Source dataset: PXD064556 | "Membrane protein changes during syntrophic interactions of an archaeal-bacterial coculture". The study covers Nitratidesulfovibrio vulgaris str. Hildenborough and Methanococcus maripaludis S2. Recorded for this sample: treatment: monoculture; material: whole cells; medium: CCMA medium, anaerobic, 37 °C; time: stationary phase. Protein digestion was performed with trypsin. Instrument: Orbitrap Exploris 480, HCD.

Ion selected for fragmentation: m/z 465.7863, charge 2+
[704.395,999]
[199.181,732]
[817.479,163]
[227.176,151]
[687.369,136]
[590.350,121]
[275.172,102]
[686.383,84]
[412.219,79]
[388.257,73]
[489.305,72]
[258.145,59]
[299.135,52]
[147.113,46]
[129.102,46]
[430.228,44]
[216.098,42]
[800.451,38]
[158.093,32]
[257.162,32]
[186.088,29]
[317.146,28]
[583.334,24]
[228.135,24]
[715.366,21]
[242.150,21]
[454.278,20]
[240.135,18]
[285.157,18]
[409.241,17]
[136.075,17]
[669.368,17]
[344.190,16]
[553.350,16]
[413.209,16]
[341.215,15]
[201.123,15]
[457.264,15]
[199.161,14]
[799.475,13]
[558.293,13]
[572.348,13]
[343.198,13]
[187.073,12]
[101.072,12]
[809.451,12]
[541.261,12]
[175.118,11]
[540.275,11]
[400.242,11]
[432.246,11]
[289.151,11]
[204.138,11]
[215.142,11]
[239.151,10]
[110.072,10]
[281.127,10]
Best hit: LINTTLQK
Assignment confidence: 0.50
Not ruled out: IINTTLQK (confidence 0.50)
Leucine and isoleucine cannot be told apart here.
Labelled peaks, taking the likeliest candidate: 147.11 [y1] | 275.17 [y2] | 388.26 [y3] | 489.31 [y4] | 590.35 [y5] | 704.40 [y6] | 817.48 [y7] | 409.24 [y7(2+)] | 227.18 [b2] | 341.22 [b3] | 129.10 [y1-H2O] | 257.16 [y2-H2O] | 258.15 [y2-NH3] | 572.35 [y5-H2O] | 686.38 [y6-H2O] | 687.37 [y6-NH3] | 344.19 [y6-NH3(2+)] | 799.48 [y7-H2O] | 800.45 [y7-NH3] | 400.24 [y7-H2O(2+)] | 199.18 [a2] | 216.10 [internal-NT] | 228.14 [internal-IN] | 242.15 [internal-LQ] | 299.14 [internal-NTT-H2O] | 317.15 [internal-NTT] | 343.20 [internal-TLQ] | 430.23 [internal-INTT] | 101.07 [imm. Q]